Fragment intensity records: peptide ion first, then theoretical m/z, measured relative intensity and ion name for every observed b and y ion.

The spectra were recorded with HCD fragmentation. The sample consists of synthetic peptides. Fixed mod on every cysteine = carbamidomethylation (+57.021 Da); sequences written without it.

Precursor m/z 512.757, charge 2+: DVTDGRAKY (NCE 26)
182.081	90	y1
215.103	539	b2
297.672	30	y5 2+
310.176	20	y2
316.150	100	b3
355.185	20	y6 2+
381.213	10	y3
405.709	779	y7 2+
422.220	70	b8 2+
431.177	30	b4
455.243	260	y8 2+
594.336	230	y5
644.300	20	b6
709.363	270	y6
715.337	40	b7
810.410	999	y7
843.432	110	b8

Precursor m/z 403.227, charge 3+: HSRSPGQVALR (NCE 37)
175.119	999	y1
191.103	170	b3 2+
225.098	120	b2
234.619	70	b4 2+
283.146	130	b5 2+
288.203	190	y2
311.656	120	b6 2+
359.240	729	y3
370.724	110	y7 2+
375.686	370	b7 2+
381.199	70	b3
414.240	20	y8 2+
425.220	110	b8 2+
458.309	549	y4
460.738	30	b9 2+
468.231	50	b4
492.291	80	y9 2+
535.807	939	y10 2+
586.367	130	y5
622.306	190	b6
643.389	270	y6
740.441	300	y7
750.364	210	b7
827.473	180	y8
849.433	20	b8
920.470	20	b9

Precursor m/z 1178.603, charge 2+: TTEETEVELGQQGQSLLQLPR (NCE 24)
175.119	60	y1
203.103	20	b2
272.172	999	y2
332.145	20	b3
385.256	619	y3
461.188	70	b4
513.314	410	y4
562.235	50	b5
626.398	340	y5
691.278	200	b6
739.482	110	y6
783.934	10	y14 2+
790.346	220	b7
826.515	300	y7
833.468	30	y15 2+
919.389	240	b8
948.513	20	y17 2+
954.573	80	y8
1011.595	460	y9
1013.034	20	y18 2+
1032.473	230	b9
1089.495	80	b10
1139.653	350	y10
1217.553	90	b11
1267.712	190	y11
1324.733	889	y12
1345.612	110	b12
1402.633	50	b13
1437.817	410	y13
1530.692	50	b14
1566.860	410	y14
1617.724	30	b15
1665.928	140	y15
1730.808	50	b16
1794.971	50	y16
1843.892	40	b17
1896.019	20	y17
1971.951	70	b18